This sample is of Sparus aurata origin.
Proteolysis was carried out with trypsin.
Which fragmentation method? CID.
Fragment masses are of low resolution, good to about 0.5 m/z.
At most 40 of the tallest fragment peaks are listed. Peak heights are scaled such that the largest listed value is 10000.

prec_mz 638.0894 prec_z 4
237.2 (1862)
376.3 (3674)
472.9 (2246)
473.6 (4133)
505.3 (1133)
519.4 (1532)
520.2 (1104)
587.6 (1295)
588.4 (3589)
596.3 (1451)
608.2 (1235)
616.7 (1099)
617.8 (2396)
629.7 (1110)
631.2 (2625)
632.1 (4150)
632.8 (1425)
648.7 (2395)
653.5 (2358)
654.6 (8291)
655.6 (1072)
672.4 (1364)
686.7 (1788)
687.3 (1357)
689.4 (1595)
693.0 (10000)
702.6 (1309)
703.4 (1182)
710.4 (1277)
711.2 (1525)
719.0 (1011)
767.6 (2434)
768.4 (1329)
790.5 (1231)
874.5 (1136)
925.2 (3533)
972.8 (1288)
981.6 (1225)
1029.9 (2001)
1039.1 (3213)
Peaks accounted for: 376.3 y_1 | 473.6 y_2 | 237.2 y_2++ | 588.4 y_3 | 631.2 y_16+++ | 790.5 b_13++ | 925.2 b_16++ | 981.6 b_17++ | 1039.1 b_18++
Peptide candidates:
1. [TMT6plex]-C[Carbamidomethyl]VGIAEIDGAIHNPDGIDPK[TMT6plex] (prob. 0.90)
Modified residues: a TMT 6/10/11-plex tag on the N-terminus, carbamidomethylation on C1 and a TMT 6/10/11-plex tag on K20
Order taken from the database: C1-I4, A5-N13, P14-G16